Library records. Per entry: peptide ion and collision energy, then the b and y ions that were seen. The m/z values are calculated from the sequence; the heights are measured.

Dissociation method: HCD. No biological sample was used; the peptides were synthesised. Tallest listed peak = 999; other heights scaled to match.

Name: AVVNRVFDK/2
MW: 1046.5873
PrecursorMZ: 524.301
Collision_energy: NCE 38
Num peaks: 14
147.113 480 y1
171.113 360 b2
262.140 250 y2
409.208 100 y3
439.248 160 y7^2
488.782 110 y8^2
540.325 240 b5
639.394 90 b6
664.378 70 y5
778.421 450 y6
786.462 90 b7
877.489 999 y7
901.489 300 b8
976.557 40 y8

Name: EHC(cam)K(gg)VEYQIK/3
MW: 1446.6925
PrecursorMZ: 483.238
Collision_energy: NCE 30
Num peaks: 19
147.113 230 y1
260.197 250 y2
267.109 240 b2
276.163 20 y4^2
335.142 60 b4^2
384.677 30 b5^2
388.255 120 y3
427.139 110 b3
449.198 30 b6^2
511.287 10 y7^2
530.729 20 b7^2
551.319 669 y4
591.303 60 y8^2
659.832 50 y9^2
669.277 60 b4
680.361 999 y5
768.346 40 b5
779.430 300 y6
897.388 10 b6

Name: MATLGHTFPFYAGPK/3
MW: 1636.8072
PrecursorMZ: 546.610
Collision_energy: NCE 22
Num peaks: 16
203.085 200 b2
304.133 40 b3
356.676 20 b7^2
390.208 150 y7^2
430.210 30 b8^2
535.287 40 y5
582.795 30 y10^2
611.297 120 b6
667.848 130 y12^2
682.356 20 y6
718.372 999 y13^2
753.891 729 y14^2
779.409 220 y7
859.413 30 b8
926.477 40 y8
1027.525 40 y9

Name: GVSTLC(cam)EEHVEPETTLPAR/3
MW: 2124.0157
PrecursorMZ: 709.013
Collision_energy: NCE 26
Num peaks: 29
157.097 180 b2
244.129 50 b3
329.698 10 y6^2
343.209 120 y3
345.177 20 b4
442.745 330 y8^2
456.293 40 y4
458.261 30 b5
507.221 20 b9^2
557.341 60 y5
621.277 30 b11^2
625.330 50 y11^2
658.388 110 y6
689.852 50 y12^2
734.325 10 b13^2
754.373 60 y13^2
787.431 30 y7
834.388 649 y14^2
884.484 360 y8
890.930 390 y15^2
891.914 10 b16^2
941.454 260 y16^2
975.959 80 b18^2
984.970 999 y17^2
1013.436 10 b9
1013.526 110 y9
1112.595 40 y10
1241.547 130 b11
1249.654 20 y11

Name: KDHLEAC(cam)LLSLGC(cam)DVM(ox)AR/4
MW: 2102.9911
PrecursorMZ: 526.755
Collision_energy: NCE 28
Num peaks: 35
175.119 70 y1
246.156 170 y2
246.634 70 y4^2
304.147 40 y5^2
312.161 40 b5^2
347.680 30 b6^2
360.855 10 b9^3
381.188 40 b3
384.162 200 y6^2
389.866 90 b10^3
393.191 559 y3
412.673 90 y7^2
427.695 270 b7^2
446.568 20 b12^3
469.215 50 y8^2
484.237 639 b8^2
492.260 480 y4
494.272 80 b4
540.779 430 b9^2
584.295 789 b10^2
607.287 999 y5
623.315 60 b5
640.837 80 b11^2
669.348 170 b12^2
694.352 60 b6
767.317 340 y6
806.877 100 b14^2
824.339 589 y7
854.383 140 b7
856.411 20 b15^2
937.423 40 y8
967.467 200 b8
1024.455 80 y9
1080.551 80 b9
1167.583 50 b10

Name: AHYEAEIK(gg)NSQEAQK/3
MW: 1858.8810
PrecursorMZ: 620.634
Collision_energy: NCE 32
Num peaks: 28
147.113 220 y1
209.103 999 b2
275.171 130 y2
346.208 260 y3
351.148 10 b6^2
372.167 330 b3
475.251 200 y4
501.209 250 b4
523.765 150 y8^2
528.759 60 b8^2
572.246 310 b5
580.307 70 y9^2
585.781 20 b9^2
603.310 140 y5
629.297 10 b10^2
680.347 30 y11^2
690.342 460 y6
693.326 10 b11^2
701.289 809 b6
744.868 10 y12^2
804.385 699 y7
814.373 360 b7
826.400 50 y13^2
1046.522 160 y8
1056.511 40 b8
1159.607 30 y9
1288.649 10 y10
1359.686 10 y11

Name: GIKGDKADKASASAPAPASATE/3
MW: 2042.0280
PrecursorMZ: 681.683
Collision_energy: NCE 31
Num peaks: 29
148.060 410 y1
171.113 10 b2
249.108 989 y2
299.208 10 b3
320.145 60 y3
356.229 10 b4
407.177 40 y4
457.259 20 b9^2
471.256 60 b5
492.777 30 b10^2
536.293 50 b11^2
571.812 80 b12^2
575.267 220 y6
615.328 80 b13^2
650.846 430 b14^2
699.373 120 b15^2
734.891 999 b16^2
743.357 60 y8
783.418 60 b17^2
785.415 60 b8
818.936 320 b18^2
862.452 260 b19^2
897.971 440 b20^2
948.495 90 b21^2
984.547 20 b10
1142.616 20 b12
1229.648 10 b13
1300.686 80 b14
1468.775 30 b16

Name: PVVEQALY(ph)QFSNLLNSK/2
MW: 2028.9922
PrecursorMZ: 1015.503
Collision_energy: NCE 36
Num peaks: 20
147.113 70 y1
197.128 999 b2
234.145 190 y2
296.197 350 b3
348.188 350 y3
425.239 260 b4
461.272 210 y4
553.298 160 b5
574.356 130 y5
624.335 150 b6
688.399 90 y6
737.419 70 b7
775.431 190 y7
922.499 130 y8
980.449 40 b8
1050.558 90 y9
1108.507 60 b9
1293.588 130 y10
1406.672 60 y11
1477.709 70 y12

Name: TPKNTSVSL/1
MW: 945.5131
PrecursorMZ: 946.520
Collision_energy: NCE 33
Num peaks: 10
199.108 320 b2
219.134 90 y2
327.203 669 b3
441.246 709 b4
542.293 500 b5
629.325 500 b6
728.394 999 b7
748.420 330 y7
815.426 240 b8
845.473 360 y8